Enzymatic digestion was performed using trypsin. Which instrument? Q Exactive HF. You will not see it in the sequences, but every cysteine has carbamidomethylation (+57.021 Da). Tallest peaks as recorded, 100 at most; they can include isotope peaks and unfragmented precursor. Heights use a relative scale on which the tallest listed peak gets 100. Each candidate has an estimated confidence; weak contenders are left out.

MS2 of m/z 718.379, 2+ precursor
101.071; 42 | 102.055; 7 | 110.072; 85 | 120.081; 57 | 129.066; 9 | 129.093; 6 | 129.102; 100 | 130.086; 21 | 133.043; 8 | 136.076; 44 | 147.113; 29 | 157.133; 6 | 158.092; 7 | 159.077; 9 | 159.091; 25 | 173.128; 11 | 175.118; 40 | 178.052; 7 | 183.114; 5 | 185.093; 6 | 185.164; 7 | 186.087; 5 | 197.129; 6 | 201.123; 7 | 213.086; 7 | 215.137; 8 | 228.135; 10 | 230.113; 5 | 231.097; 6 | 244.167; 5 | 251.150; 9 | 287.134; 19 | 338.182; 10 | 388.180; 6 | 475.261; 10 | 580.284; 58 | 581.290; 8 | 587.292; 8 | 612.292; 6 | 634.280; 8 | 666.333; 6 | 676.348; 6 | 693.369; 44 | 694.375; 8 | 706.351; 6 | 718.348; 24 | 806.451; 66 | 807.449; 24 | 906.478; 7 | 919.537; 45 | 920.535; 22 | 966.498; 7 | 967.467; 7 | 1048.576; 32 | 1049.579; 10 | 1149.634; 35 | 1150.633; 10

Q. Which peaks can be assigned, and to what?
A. 175.12 (y1+), 338.18 (y2+), 580.28 (y5+), 693.37 (y6+), 806.45 (y7+), 919.54 (y8+), 1048.58 (y9+), 1149.63 (y10+), 159.08 (b2+), 287.13 (b3+), 388.18 (b4+), 158.09 (y1-NH3+), 676.35 (y6-NH3+), 612.29 (b6-H2O+), 186.09 (int GQ), 213.09 (int TE-H2O), 230.11 (int QT), 231.10 (int TE), 101.07 (imm(Q)), 102.06 (imm(E)), 136.08 (imm(Y)), 581.29 (y5+ isotope), 694.38 (y6+ isotope), 807.45 (y7+ isotope), 920.54 (y8+ isotope), 1049.58 (y9+ isotope), 1150.63 (y10+ isotope)

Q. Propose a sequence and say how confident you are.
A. TGQTEILIGNAYR
Estimated probability: 99%
Runners-up: none in contention

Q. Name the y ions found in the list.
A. y1, y2, y5, y6, y7, y8, y9 and y10.